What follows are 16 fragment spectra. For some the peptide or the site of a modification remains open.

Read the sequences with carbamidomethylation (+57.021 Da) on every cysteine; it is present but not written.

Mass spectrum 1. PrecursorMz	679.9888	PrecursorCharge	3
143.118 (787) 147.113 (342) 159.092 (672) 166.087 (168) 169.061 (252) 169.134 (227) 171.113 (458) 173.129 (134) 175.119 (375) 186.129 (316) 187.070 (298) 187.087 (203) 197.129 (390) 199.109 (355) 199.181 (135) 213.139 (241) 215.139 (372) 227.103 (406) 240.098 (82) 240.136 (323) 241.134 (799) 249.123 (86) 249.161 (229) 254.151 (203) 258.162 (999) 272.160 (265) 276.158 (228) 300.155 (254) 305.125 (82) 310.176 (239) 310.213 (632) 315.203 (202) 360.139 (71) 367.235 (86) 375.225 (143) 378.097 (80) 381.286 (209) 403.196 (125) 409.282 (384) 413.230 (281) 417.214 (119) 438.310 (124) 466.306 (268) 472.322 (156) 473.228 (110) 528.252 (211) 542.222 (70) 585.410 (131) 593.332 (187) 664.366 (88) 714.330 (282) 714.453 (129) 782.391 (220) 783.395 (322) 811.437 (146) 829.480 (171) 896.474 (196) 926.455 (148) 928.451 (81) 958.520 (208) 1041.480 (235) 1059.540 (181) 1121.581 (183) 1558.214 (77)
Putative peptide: WVPEWEQQQLWDHTR (good, 90%)
Precursor mass error: -2.3 ppm
Source protein: Uncharacterized protein (SMACR_00479, A0A8S8ZZG3)
Stretches of unproven order: V2-L10, H13-T14
Peaks accounted for:
ion	m/z
imm W	159.09
y1	175.12
a2	258.16
y3	413.23
y4	528.25
y5	714.33
y14(2+)	926.46

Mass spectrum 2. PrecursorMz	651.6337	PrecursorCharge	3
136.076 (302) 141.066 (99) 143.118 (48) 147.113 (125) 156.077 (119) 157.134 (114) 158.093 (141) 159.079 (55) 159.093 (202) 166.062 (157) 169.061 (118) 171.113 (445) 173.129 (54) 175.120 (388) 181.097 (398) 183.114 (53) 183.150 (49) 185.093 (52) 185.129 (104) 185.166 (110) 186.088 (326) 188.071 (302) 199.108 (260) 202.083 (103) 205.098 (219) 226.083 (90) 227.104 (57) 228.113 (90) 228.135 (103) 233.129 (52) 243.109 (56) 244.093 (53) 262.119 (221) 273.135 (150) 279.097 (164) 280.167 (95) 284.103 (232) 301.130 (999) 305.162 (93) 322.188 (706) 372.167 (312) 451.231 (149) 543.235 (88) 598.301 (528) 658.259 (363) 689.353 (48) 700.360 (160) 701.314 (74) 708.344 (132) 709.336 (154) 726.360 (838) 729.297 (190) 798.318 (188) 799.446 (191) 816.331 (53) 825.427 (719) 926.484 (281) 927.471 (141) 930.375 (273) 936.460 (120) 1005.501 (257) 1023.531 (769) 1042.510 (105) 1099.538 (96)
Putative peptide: YHANGDASNPTVQFEFR (firm, 99%)
Precursor mass error: -1.0 ppm
Source protein: Major facilitator superfamily (MFS) profile domain-containing protein (SMACR_08038, A0A8S8ZRH2)
Stretches of unproven order: Y1-H2, N4-G5
Peaks accounted for:
ion	m/z
imm Y	136.08
internal-AS-H2O	141.07
y1-NH3	158.09
internal-AS	159.08
internal-PT-CO	171.11
y1	175.12
internal-PT-H2O	181.10
internal-AN	186.09
internal-PT	199.11
internal-SN	202.08
internal-VQ	228.14
internal-ANG	243.11
internal-GDA	244.09
a2	273.14
b2	301.13
y2-NH3	305.16
y2	322.19
b3	372.17
y3	451.23
b5	543.24
y4	598.30
b6	658.26
y5-H2O	708.34
y5-NH3	709.34
y5	726.36
b7	729.30
b8-H2O	798.32
b8	816.33
y6	825.43
y7	926.48
b9	930.38
y8	1023.53

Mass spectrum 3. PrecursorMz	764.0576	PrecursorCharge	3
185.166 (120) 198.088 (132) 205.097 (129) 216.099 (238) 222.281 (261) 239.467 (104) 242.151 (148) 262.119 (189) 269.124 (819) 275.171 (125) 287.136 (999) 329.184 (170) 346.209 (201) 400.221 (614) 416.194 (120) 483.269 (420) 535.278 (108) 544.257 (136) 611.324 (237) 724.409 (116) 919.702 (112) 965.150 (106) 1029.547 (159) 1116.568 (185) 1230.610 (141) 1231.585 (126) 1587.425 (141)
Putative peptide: ASQLVFGGATQNSGFTIQHAQK (good, 90%)
Precursor mass error: +0.3 ppm
Source protein: Oligopeptide transporter (SMACR_00272, A0A8S9A443)
Stretches of unproven order: A1-Q3, V5-Q11, G14-T16, Q21-K22
Peaks accounted for:
ion	m/z
internal-SQ-H2O	198.09
internal-FG	205.10
internal-SQ	216.10
internal-QL	242.15
internal-FGG	262.12
b3-H2O	269.12
y2	275.17
b3	287.14
y3-NH3	329.18
y3	346.21
b4	400.22
y4	483.27
y5	611.32
y6	724.41
y9	1029.55
y10	1116.57
y11	1230.61

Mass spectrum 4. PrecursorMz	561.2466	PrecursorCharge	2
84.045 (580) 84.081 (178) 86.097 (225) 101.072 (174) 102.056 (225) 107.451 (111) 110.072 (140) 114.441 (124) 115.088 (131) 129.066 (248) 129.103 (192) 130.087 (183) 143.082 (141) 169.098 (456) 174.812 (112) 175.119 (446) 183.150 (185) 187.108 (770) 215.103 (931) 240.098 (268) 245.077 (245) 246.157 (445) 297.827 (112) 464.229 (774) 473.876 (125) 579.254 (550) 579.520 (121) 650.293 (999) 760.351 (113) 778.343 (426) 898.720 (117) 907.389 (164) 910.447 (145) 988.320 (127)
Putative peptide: VDEQADSMAR (firm, 99%)
Precursor mass error: -2.9 ppm
Source protein: Glycosyl transferase family 1 domain-containing protein (SMACR_05699, A0A8S8ZNX9)
Stretches of unproven order: V1-D2, S7-M8
Peaks accounted for:
ion	m/z
imm E-H2O	84.05
imm Q	101.07
imm E	102.06
y1	175.12
a2	187.11
b2	215.10
internal-DE	245.08
y2	246.16
y4	464.23
y5	579.25
y6	650.29
y7-H2O	760.35
y7	778.34
y8	907.39

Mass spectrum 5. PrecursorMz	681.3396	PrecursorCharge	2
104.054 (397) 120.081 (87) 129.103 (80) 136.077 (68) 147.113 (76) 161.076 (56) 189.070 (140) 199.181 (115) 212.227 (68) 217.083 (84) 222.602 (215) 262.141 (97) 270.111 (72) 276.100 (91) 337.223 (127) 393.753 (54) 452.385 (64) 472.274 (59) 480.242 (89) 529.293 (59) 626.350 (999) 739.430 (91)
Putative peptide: MGSEAFLPGPIDK (firm, 99%)
Precursor mass error: -3.7 ppm
Source protein: Ysc84 actin-binding domain-containing protein (SMACR_08560, A0A8S9A4L9)
Stretches of unproven order: M1-G2, E4-F6, P10-I11
Peaks accounted for:
ion	m/z
imm M	104.05
imm F	120.08
y1-H2O	129.10
y1	147.11
a2	161.08
b2	189.07
internal-SE	217.08
y2	262.14
b3	276.10
y4	472.27
internal-PGPID	480.24
y5	529.29
y6	626.35
y7	739.43

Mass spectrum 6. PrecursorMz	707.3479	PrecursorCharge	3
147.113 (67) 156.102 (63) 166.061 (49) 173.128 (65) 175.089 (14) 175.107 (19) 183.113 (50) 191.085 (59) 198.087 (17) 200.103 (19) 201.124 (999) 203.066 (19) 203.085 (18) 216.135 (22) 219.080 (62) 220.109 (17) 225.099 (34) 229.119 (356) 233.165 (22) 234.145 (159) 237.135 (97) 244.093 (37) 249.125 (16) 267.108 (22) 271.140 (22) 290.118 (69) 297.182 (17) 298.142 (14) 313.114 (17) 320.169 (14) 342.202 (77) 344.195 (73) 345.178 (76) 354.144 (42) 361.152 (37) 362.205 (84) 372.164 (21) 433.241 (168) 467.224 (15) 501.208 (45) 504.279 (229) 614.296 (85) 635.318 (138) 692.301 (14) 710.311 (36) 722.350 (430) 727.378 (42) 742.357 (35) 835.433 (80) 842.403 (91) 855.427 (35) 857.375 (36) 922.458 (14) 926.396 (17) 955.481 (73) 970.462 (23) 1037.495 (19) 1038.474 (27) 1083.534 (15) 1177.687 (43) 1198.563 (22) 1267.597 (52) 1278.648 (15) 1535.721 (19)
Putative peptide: DIIFSHELQDSLSMAAQSK (firm, 99%)
Precursor mass error: -1.7 ppm
Source protein: Band 7 domain-containing protein (SMACR_08263, A0A8S8ZQP6)
Stretches of unproven order: D1-I2, F4-E7
Peaks accounted for:
ion	m/z
y1	147.11
internal-MA-CO	175.09
internal-SM-CO	191.09
internal-AQ	200.10
a2	201.12
internal-DS	203.07
internal-MA	203.09
y2-H2O	216.14
internal-SM	219.08
internal-SH	225.10
b2	229.12
y2	234.15
internal-QD	244.09
internal-HE	267.11
internal-AAQ	271.14
internal-SMA	290.12
b3	342.20
y3-H2O	344.20
y3-NH3	345.18
internal-SHE	354.14
internal-SMAA	361.15
y3	362.21
internal-FSH	372.16
y4	433.24
internal-SHEL	467.22
internal-FSHE	501.21
y5	504.28
y6	635.32
y7	722.35
y8	835.43
b7	842.40
y9	922.46
b8	955.48
y10	1037.50
b9	1083.53
b10	1198.56
b11-H2O	1267.60
y12	1278.65

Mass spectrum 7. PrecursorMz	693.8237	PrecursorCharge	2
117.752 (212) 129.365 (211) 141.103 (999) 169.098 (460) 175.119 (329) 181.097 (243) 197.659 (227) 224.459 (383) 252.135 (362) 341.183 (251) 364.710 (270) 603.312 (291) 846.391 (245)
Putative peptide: APTAAEQDNQWR (good, 90%)
Precursor mass error: +0.3 ppm
Source protein: RRM domain-containing protein (SMACR_01892, A0A8S8ZT56)
Stretches of unproven order: A1-P2, T3-A4, A5-E6, Q7-W11
Peaks accounted for:
ion	m/z
a2	141.10
b2	169.10
y1	175.12
b3-H2O	252.14
b4	341.18
y6	846.39

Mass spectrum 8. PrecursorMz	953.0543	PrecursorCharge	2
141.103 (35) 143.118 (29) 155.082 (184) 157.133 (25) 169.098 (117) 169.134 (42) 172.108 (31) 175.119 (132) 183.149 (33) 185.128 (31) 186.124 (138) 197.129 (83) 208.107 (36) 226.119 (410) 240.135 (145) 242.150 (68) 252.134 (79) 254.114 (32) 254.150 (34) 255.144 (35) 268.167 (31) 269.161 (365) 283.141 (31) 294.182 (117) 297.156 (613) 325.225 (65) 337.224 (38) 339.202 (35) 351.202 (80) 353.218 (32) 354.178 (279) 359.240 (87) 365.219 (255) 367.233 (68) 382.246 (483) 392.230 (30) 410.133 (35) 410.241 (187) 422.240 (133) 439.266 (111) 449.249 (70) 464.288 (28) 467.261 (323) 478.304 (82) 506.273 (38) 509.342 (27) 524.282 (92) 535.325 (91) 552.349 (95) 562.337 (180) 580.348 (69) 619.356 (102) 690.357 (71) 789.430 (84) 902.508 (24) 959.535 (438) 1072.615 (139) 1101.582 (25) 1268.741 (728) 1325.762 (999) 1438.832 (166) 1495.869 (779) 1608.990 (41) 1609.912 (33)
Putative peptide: [-17.0265]-QGKITGGRLPIIAVSANAR (tentative, 60%)
Peaks accounted for:
ion	m/z
y1	175.12
a3	269.16
b3	297.16
a4	382.25
b4-H2O	392.23
b4	410.24
y15	1495.87

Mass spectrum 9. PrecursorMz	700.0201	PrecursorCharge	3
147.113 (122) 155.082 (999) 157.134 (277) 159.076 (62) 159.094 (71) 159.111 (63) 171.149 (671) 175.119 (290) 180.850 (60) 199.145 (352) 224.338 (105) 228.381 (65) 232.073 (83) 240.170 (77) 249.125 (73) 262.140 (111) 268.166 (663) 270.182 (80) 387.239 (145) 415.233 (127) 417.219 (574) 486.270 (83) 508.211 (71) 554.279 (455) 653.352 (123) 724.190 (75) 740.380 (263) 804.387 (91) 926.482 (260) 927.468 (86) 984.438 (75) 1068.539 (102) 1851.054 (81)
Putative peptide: VVPGLFACGEAASVSVHGANR (good, 90%)
Precursor mass error: -1.9 ppm
Source protein: Succinate dehydrogenase [ubiquinone] flavoprotein subunit, mitochondrial (SMACR_01605, A0A8S9A099)
Stretches of unproven order: P3-E10, S13-V14, G18-N20
Peaks accounted for:
ion	m/z
internal-PG	155.08
internal-AS	159.08
a2	171.15
y1	175.12
b2	199.15
internal-AC	232.07
internal-PGL	268.17
internal-PGLF	415.23
y4	417.22
internal-PGLFA	486.27
y5	554.28
y6	653.35
y7	740.38
y9	926.48
y11	1068.54

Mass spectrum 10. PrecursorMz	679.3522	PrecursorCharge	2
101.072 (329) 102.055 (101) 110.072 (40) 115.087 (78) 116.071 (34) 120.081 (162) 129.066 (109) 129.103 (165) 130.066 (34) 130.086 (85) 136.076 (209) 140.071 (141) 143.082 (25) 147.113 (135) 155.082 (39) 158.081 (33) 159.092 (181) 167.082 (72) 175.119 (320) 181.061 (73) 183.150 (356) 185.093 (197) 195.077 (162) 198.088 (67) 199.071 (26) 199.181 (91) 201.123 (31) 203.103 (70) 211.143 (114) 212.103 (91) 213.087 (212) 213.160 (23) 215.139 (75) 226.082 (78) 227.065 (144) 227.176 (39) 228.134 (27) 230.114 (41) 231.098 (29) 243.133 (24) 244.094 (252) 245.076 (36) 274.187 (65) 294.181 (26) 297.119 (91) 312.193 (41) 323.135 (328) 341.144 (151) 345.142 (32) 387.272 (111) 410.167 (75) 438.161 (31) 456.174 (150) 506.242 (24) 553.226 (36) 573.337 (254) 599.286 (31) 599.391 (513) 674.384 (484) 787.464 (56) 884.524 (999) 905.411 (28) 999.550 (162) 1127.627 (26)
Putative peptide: ETQDPITGEIVR (firm, 99%)
Precursor mass error: +1.0 ppm
Source protein: Plasma membrane channel protein (SMACR_00943, A0A8S8ZTD7)
Stretches of unproven order: E1-T2, G8-E9
Peaks accounted for:
ion	m/z
imm Q	101.07
a1	102.06
y1	175.12
a2	203.10
b2-H2O	213.09
b2	231.10
y2	274.19
internal-PIT-H2O	294.18
internal-PIT	312.19
b3-H2O	341.14
internal-TQD	345.14
y3	387.27
b4-H2O	456.17
b5-H2O	553.23
y5	573.34
y6	674.38
y7	787.46
y8	884.52
y9	999.55

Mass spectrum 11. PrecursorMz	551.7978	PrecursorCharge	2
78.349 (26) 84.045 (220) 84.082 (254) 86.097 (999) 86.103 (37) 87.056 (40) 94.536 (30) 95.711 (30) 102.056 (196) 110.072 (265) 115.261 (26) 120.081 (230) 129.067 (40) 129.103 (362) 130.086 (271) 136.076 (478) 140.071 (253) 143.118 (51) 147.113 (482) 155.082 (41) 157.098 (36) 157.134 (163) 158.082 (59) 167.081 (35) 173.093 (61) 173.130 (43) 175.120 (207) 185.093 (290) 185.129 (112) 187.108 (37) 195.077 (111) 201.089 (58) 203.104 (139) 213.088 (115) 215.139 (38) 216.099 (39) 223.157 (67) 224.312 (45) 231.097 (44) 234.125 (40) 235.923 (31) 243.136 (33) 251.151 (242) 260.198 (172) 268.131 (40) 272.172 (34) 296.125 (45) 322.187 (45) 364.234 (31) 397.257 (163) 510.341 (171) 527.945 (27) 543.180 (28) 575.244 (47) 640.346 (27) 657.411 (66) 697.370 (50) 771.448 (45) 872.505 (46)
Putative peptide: ETTNFLHIK (firm, 99%)
Precursor mass error: -0.7 ppm
Source protein: Glutathione S-transferase omega-like 2 (SMACR_01776, A0A8S9A670)
Stretches of unproven order: E1-T2
Peaks accounted for:
ion	m/z
imm E-H2O	84.05
imm K-NH3	84.08
imm L/I	86.10
imm N	87.06
a1	102.06
imm H	110.07
imm F	120.08
y1-H2O	129.10
y1-NH3	130.09
y1	147.11
a2	203.10
b2-H2O	213.09
internal-TN	216.10
internal-LH-CO	223.16
b2	231.10
internal-LH	251.15
y2	260.20
internal-LHI	364.23
y3	397.26
y4	510.34
b5-H2O	575.24
y5	657.41
y6	771.45
y7	872.51

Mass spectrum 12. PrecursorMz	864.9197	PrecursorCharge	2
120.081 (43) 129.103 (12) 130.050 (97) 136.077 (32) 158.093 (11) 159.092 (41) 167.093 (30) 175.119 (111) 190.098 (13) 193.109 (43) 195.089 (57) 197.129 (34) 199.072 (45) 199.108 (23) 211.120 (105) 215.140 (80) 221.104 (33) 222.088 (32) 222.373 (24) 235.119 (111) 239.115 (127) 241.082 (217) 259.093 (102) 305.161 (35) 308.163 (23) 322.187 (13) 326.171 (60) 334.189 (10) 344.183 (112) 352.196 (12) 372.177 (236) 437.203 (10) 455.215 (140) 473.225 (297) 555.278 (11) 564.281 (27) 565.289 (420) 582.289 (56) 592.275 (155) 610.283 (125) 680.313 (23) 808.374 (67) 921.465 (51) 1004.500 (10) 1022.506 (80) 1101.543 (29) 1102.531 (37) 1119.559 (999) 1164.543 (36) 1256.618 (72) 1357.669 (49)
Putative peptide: [+42.0106]-SEITHPTIQDGWFR (firm, 99%)
Precursor mass error: -1.1 ppm
Source protein: PABS domain-containing protein (SMACR_06606, A0A8S8ZQ55)
Stretches of unproven order: T7-I8, G11-W12
Peaks accounted for:
ion	m/z
imm F	120.08
b1	130.05
y1-NH3	158.09
imm W	159.09
y1	175.12
internal-IT-H2O	197.13
internal-PT	199.11
internal-TH-CO	211.12
internal-IT	215.14
internal-TH-H2O	221.10
internal-HP	235.12
internal-TH	239.12
b2-H2O	241.08
b2	259.09
y2-NH3	305.16
y2	322.19
internal-ITH-H2O	334.19
a3	344.18
internal-ITH	352.20
b3	372.18
b4-H2O	455.22
b4	473.23
internal-PTIQD	555.28
y4	565.29
a5	582.29
b5-H2O	592.28
b5	610.28
y5	680.31
b8	921.47
y8-H2O	1004.50
y8	1022.51
y9-H2O	1101.54
y9-NH3	1102.53
y9	1119.56
b10	1164.54
y10	1256.62
y11	1357.67

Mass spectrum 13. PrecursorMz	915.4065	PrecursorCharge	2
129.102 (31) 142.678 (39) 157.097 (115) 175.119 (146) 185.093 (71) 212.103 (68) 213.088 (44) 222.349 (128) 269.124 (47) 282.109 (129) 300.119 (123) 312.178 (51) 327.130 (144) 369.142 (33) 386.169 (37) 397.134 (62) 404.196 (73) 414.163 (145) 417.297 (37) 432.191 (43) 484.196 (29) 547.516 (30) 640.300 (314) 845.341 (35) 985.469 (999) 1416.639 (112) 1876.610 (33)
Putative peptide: SPDNPNGYPFTPACHR (good, 90%)
Precursor mass error: +1.8 ppm
Source protein: Secretory phospholipase A2 (SMACR_09519, A0A8S8ZV95)
Stretches of unproven order: S1-P2, P5-Y8, P9-T11, P12-C14
Peaks accounted for:
ion	m/z
a2	157.10
y1	175.12
b2	185.09
internal-NP	212.10
internal-PD	213.09
internal-PNG	269.12
b3-H2O	282.11
b3	300.12
y2	312.18
internal-PDN	327.13
a4	386.17
b4-NH3	397.13
b4	414.16
internal-PNGY	432.19
y5	640.30
b8	845.34
y8	985.47
y12	1416.64

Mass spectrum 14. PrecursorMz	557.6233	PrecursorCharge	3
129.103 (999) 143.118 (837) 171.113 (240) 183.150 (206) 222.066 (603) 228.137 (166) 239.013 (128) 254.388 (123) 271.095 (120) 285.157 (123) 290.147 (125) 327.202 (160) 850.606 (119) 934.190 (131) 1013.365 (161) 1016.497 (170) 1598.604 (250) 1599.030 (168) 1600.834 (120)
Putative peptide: AVGVQTVPTKPMGDDR (good, 90%)
Precursor mass error: +1.4 ppm
Source protein: Glucose-methanol-choline oxidoreductase N-terminal domain-containing protein (SMACR_06860, A0A8S8Z9Q7)
Stretches of unproven order: A1-V2, Q5-V7, P8-D14, D15-R16
Peaks accounted for:
ion	m/z
a2	143.12
b2	171.11
b3	228.14
internal-GVQ	285.16
y2	290.15
b4	327.20
y9	1016.50

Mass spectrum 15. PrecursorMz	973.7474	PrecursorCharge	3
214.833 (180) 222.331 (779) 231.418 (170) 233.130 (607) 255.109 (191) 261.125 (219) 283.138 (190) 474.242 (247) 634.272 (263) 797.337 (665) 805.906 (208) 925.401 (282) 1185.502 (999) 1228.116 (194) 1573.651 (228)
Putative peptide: GGSAPAPLADCSFTCAGNPYQYCGAGNR (tentative, 60%)
Peaks accounted for:
ion	m/z
internal-PY-CO	233.13
b4-H2O	255.11
internal-PY	261.13
y5	474.24
y6	634.27
y7	797.34
y8	925.40
y10	1185.50

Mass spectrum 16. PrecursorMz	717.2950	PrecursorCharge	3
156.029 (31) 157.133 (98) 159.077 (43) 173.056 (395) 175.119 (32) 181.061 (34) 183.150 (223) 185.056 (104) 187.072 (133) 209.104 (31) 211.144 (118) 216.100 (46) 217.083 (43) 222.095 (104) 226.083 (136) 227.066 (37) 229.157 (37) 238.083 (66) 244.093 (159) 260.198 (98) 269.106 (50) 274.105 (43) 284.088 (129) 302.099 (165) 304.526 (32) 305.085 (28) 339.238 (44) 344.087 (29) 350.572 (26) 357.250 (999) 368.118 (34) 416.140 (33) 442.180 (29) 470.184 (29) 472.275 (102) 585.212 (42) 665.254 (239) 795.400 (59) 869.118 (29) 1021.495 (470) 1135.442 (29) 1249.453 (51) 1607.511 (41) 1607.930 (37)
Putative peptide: DGENEDSNMHPEAHDDPLK (good, 90%)
Precursor mass error: -1.1 ppm
Source protein: Nuclear cap-binding protein subunit 2 (SMACR_05283, A0A8S8ZN74)
Stretches of unproven order: D1-G2, E5-H10, P11-E12, A13-D15, L18-K19
Peaks accounted for:
ion	m/z
internal-GE-CO	159.08
b2	173.06
internal-PL-CO	183.15
internal-GE	187.07
internal-AH	209.10
internal-PL	211.14
internal-EN-CO	216.10
internal-EN-H2O	226.08
internal-EN	244.09
y2	260.20
internal-MH	269.11
a3	274.11
b3-H2O	284.09
b3	302.10
y3-H2O	339.24
y3	357.25
internal-HDD	368.12
b4	416.14
internal-SNMH	470.18
y4	472.28
internal-PEAHDD	665.25
y7	795.40
y9	1021.50

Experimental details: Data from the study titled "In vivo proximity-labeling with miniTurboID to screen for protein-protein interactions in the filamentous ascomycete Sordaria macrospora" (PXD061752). Taxonomy: Sordaria macrospora. Protease: trypsin. Acquisition instrument: Q Exactive HF. Note that fragments of known charge are reported as if singly charged.